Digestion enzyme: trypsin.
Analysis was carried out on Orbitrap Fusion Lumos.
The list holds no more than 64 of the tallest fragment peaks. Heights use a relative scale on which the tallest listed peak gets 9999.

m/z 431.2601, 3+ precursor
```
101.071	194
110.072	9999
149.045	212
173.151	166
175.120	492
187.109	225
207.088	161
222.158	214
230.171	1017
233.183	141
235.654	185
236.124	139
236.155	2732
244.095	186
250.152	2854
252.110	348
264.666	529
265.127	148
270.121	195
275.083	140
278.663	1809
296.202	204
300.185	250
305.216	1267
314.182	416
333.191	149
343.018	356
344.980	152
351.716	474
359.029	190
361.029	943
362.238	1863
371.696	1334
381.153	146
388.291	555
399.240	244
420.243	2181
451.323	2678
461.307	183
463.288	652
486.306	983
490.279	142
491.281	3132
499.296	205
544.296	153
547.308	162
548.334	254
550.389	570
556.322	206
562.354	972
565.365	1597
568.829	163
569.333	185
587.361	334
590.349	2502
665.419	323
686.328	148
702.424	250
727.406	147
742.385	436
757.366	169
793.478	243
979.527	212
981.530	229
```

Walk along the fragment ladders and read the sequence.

Neutral mass 1290.758 Da (precursor m/z 431.2601, 3+).

The y ions, taken from the C-terminus, build up from water plus a proton (19.018):
y1 451.323: +432.305 = K(+304.21)
y2 550.389: +99.066 = V
y3 665.419: +115.030 = D
y? 793.478: +128.059 = a mass that would fit Q, or A + G
From the last y ion to the whole peptide (MH+): 498.29 = a mass that would fit G + H, after taking off the terminal +304.21

b-ion ladder, read starting at the N-terminus, from a single proton (1.007):
b1 362.238: +361.231 = G with the terminal +304.21
b2 499.296: +137.058 = H
b3 556.322: +57.026 = G
b? 742.385: +186.063 = a mass that would fit W, or A + D, or E + G
From the final b ion to the full peptide (MH+, water subtracted): 531.37 = a mass that would fit K(+304.21) + V

From b 556.322, y 665.419 and the neutral mass: 71.03 = A

Spectrum assigned to [TMTpro]-GHGADVK[TMTpro] (calc. 1290.754 Da).

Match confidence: confident
Annotated peaks: 110.072 immonium H, 244.095 int(GAD), 250.152 b2(2+), 278.663 b3(2+), 305.216 cleaved tag, 314.182 b4(2+), 362.238 b1, 371.696 b5(2+), 381.153 int(HGAD), 451.323 y1, 499.296 b2, 550.389 y2, 556.322 b3, 665.419 y3, 742.385 b5, 793.478 y5